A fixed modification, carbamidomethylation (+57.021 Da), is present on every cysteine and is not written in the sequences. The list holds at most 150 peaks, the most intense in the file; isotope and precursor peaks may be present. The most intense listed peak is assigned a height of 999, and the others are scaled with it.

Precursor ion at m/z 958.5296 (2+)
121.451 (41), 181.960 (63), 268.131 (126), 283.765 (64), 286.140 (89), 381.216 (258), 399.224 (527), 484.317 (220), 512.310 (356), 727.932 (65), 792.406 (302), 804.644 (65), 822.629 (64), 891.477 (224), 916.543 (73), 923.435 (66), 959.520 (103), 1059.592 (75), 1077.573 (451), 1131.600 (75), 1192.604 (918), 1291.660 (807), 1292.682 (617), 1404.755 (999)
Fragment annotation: internal PST-H2O = 268.131, internal PST = 286.140, b4-H2O = 381.216, b4 = 399.224, a5 = 484.317, b5 = 512.310, y7 = 792.406, y8 = 891.477, y10 = 1077.573, y11 = 1192.604, y12 = 1291.660, y13 = 1404.755
What it could be:
  IPSTLIVDSVVSALMNTR - probable, 90%
Elemental formula: C83H146N22O27S | Mass error: -0.1 ppm | Bond coverage: 7 of 17 | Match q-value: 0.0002 | Protein match: Methylthioribose-1-phosphate isomerase (LOC113500626, A0A7E5W9F6)

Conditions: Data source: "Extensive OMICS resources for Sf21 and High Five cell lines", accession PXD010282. The study's record names Spodoptera frugiperda and Trichoplusia ni. Conditions of this sample: strain: High Five; material: cells; extract: tryptic peptides, high pH reversed-phase prefractionated; method: MaxQuant Andromeda peak list, HCD FTMS. For digestion, trypsin was used. Where isotope peaks gave a fragment's charge, it was converted to its singly charged m/z.